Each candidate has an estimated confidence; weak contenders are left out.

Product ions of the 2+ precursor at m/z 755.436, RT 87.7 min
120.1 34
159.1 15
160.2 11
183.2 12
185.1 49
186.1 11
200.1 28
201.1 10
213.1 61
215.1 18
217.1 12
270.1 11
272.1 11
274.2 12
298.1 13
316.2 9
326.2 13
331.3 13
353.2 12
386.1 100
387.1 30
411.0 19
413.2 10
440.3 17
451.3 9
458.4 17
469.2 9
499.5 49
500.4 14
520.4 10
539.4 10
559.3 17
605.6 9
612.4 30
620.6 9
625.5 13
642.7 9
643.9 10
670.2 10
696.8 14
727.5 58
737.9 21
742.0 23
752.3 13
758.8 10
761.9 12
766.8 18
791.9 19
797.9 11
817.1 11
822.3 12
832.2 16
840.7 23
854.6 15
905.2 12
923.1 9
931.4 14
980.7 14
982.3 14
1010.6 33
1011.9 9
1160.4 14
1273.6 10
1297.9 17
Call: VLASEGLIDLLPNR
Confidence: confident
Also possible: -
Modified residues: none | Molecular formula: C67H116N18O21 | Monoisotopic mass: 1508.8562 Da | Explained intensity: 40% | Cleavages seen: 7 of 13 | Species: Methylorubrum extorquens | Observed mass: 1508.857 Da | Stretches of unproven order: V1-L2, A3-E5, G6-L7, P12-R14
Marked peaks:
m/z 185.1: a2
m/z 213.1: b2
m/z 353.2: b4-H2O
m/z 386.1: y3
m/z 387.1: y3 isotope
m/z 499.5: y4
m/z 539.4: b6-H2O
m/z 612.4: y5
m/z 727.5: y6
m/z 840.7: y7
m/z 1010.6: y9
m/z 1297.9: y12

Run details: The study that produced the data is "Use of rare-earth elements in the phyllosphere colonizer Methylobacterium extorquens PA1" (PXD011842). Sample species: Methylorubrum extorquens PA1. Sample conditions: strain: PA1; material: bacterial cells. Digestion: trypsin. Acquired on Orbitrap Fusion with HCD. Low-resolution MS/MS; allow 0.5 m/z on fragment masses.